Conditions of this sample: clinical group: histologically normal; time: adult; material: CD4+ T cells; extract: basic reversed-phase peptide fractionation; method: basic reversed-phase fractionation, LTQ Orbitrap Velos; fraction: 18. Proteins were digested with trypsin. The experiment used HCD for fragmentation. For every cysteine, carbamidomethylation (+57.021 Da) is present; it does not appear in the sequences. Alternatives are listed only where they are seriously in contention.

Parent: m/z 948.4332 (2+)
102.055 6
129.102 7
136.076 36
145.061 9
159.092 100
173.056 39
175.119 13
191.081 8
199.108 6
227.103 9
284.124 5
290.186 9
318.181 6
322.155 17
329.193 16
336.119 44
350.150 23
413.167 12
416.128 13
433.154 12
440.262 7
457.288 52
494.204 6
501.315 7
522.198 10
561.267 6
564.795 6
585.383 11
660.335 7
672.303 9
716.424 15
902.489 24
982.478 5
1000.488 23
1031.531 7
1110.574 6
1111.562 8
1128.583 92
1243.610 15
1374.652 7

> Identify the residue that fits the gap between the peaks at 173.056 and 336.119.
The residue mass of tyrosine (Y) is 163.063, which matches the gap of 163.063.

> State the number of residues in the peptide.
15 amino acid residues.

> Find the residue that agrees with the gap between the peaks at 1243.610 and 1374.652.
That is a gap of 131.042, so it matches methionine (M) (residue mass 131.040).

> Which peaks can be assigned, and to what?
ion	m/z
immonium E	102.055
y1-H2O	129.102
immonium Y	136.076
a1	145.061
immonium W	159.092
b1	173.056
int. PE-CO	199.108
int. PE	227.103
int. PEG	284.124
int. YW-CO	322.155
b2	336.119
int. YW	350.150
int. PEGE	413.167
int. WMD	433.154
y4-NH3	440.262
y4	457.288
a3	494.204
b3	522.198
y10^2	564.795
y5	585.383
int. PEGEMK	672.303
y6	716.424
y8	902.489
y9	1031.531
y10-H2O	1110.574
y10-NH3	1111.562
y10	1128.583
y11	1243.610
y12	1374.652

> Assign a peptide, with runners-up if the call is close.
1. [Carbamyl]-EYWMDPEGEMKPGRK, probability 99%